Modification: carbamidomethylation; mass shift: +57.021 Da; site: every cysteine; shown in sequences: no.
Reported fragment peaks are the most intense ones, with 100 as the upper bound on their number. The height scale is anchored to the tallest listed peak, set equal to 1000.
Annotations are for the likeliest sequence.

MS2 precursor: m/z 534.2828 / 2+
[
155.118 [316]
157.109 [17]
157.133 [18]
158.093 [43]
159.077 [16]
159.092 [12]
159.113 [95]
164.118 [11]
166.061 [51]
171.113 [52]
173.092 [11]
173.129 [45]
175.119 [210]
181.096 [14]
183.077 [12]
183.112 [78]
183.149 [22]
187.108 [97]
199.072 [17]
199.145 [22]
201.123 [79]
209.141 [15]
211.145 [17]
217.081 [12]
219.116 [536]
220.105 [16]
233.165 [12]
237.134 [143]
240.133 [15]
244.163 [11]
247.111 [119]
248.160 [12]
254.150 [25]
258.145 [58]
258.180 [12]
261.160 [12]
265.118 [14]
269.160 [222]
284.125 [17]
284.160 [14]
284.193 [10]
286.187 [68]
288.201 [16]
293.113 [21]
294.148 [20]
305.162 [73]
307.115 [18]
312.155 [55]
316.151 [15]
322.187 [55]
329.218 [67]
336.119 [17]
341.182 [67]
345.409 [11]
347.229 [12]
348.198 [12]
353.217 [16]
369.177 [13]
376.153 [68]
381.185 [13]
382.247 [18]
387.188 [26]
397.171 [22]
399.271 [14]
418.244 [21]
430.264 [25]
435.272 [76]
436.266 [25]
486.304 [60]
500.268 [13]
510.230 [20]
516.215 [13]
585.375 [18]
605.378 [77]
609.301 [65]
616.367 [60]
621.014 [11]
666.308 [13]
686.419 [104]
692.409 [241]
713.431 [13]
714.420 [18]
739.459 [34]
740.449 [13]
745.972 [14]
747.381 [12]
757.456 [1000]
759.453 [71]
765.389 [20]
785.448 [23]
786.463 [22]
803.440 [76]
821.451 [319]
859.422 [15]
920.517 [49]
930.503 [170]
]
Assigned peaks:
| m/z | ion |
|---|---|
| 175.119 | y(1) |
| 322.187 | y(2) |
| 435.272 | y(3) |
| 605.378 | y(5) |
| 692.409 | y(6) |
| 821.451 | y(7) |
| 920.517 | y(8) |
| 247.111 | b(2) |
| 376.153 | b(3) |
| 157.109 | y(1)-H2O |
| 158.093 | y(1)-NH3 |
| 305.162 | y(2)-NH3 |
| 418.244 | y(3)-NH3 |
| 803.440 | y(7)-H2O |
| 183.112 | b(2)-CH4SO |
| 312.155 | b(3)-CH4SO |
| 516.215 | b(5)-H2O |
| 219.116 | a(2) |
| 240.133 | SAV-H2O internal |
| 258.145 | SAV internal |
| 316.151 | VES internal |
| 387.188 | VESA internal |
Rank 1: M(ox)VESAVIFR, probability 99%
Theoretical neutral mass: 1066.5481 Da | Error: +2.7 ppm | Matched intensity: 38% | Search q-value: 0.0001 | From protein: Regulator of nonsense transcripts 2 (Upf2, A2AT37) | Protein positions: 881-889

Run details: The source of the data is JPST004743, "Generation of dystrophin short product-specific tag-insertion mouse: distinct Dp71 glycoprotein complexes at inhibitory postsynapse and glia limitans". The specimen is from Mus musculus. The proteins underwent trypsin digestion. The spectra come from Q Exactive, and fragmentation was by HCD.